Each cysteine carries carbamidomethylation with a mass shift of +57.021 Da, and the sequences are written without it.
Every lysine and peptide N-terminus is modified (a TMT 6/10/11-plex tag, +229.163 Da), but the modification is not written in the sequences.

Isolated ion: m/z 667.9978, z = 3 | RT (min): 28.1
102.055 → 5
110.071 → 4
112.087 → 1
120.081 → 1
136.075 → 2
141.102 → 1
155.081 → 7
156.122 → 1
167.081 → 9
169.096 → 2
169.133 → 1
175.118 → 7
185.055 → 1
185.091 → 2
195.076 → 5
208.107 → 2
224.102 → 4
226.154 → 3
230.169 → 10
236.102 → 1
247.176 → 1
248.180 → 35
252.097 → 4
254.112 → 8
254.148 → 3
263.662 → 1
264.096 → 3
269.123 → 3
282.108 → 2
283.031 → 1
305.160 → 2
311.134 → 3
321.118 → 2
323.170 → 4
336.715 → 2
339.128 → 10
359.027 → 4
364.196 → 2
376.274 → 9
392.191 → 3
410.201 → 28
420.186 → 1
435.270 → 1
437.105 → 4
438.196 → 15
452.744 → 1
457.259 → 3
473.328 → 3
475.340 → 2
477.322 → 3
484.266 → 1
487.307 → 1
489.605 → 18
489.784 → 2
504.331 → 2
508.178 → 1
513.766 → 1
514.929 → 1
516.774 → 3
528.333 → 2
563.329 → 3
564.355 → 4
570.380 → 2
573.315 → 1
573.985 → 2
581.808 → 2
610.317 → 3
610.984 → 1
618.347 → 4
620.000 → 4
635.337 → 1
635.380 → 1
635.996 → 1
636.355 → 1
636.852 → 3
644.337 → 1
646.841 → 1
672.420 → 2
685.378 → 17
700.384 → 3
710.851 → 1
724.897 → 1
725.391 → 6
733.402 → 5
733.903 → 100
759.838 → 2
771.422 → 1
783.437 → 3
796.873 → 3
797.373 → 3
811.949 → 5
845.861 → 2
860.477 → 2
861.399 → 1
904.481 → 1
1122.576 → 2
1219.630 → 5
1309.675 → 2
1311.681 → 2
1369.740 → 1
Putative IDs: {"DSPGVPPS[Phospho]ANAHQLFR": "90%"}
Chemical formula: C82[13C]4H134N24[15N]O28P; Backbone bonds with an ion: 6 of 15; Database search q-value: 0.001; Source protein: Ribosomal protein S6 kinase (rps6ka3a, A0A0R4ID09); Position in protein: 359-374; Precursor neutral mass: 2000.972 Da
Matched peaks: {"y(1)": 175.118, "y(3)": 435.270, "y(4)": 563.329, "y(5)": 700.384, "y(6)": 771.422, "b(5)": 685.378, "y(2)-NH3": 305.160, "y(10)-H3PO4": 1122.576, "y(11)-H3PO4": 1219.630, "y(11)-H3PO4(2+)": 610.317, "prec-H3PO4(3+)": 635.337, "imm. H": 110.071, "imm. R-NH3": 112.087, "imm. F": 120.081, "intact tag": 230.169}

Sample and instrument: In terms of species, the sample is from Danio rerio. Experimental condition: material: liver; extract: IMAC phosphopeptide enrichment; tmt mix: wild type and elovl6 knockout livers. For digestion, trypsin was used. Instrument: Q Exactive Plus, HCD.